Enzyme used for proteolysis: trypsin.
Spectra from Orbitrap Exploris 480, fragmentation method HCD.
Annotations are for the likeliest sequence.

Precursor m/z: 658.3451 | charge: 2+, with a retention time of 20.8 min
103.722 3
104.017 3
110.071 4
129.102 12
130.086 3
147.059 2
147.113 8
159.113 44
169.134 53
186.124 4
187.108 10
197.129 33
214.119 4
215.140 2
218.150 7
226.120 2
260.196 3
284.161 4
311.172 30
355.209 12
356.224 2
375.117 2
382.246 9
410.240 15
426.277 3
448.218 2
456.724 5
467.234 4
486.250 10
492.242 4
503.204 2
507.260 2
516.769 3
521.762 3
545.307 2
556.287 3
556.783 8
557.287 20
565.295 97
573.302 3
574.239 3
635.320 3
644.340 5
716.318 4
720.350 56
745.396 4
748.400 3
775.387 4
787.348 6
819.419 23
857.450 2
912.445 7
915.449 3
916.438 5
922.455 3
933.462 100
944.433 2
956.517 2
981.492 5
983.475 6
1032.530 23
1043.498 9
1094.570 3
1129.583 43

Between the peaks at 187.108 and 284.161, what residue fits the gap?
A residue mass of 97.053, that of proline (P), matches the observed gap of 97.053.

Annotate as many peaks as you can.
110.071 -> imm(H); 129.102 -> y(1)-H2O+; 130.086 -> y(1)-NH3+; 147.113 -> y(1)+; 159.113 -> a(2)+; 169.134 -> int. VP-CO; 186.124 -> int. VN-CO; 187.108 -> b(2)+; 197.129 -> int. VP; 214.119 -> int. VN; 218.150 -> y(2)+; 284.161 -> b(3)+; 311.172 -> int. PVN; 355.209 -> y(3)+; 410.240 -> int. VPVN; 448.218 -> int. NVYA; 467.234 -> y(8)++; 486.250 -> y(4)+; 503.204 -> int. YAMH; 516.769 -> y(9)++; 556.783 -> y(10)-NH3++; 557.287 -> y(5)+; 565.295 -> y(10)++; 573.302 -> int. PVNVY; 644.340 -> int. PVNVYA; 720.350 -> y(6)+; 819.419 -> y(7)+; 916.438 -> y(8)-NH3+; 933.462 -> y(8)+; 1032.530 -> y(9)+; 1129.583 -> y(10)+

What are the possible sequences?
SVPVNVYAMHAK, confident

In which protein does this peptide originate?
DUF4836 family protein (Celly_1263, F0RGR2, Cellulophaga lytica), residues 521 to 532.

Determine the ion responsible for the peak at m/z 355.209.
The ion observed at m/z 355.209 is y(3)+. It represents the last 3 residues (HAK), charge 1+.

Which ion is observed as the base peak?
The ion observed at m/z 933.462 is y(8)+. It represents the last 8 residues (NVYAMHAK), charge 1+.

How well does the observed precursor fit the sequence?
The calculated value is m/z 658.3450, and the resulting error is +0.2 ppm.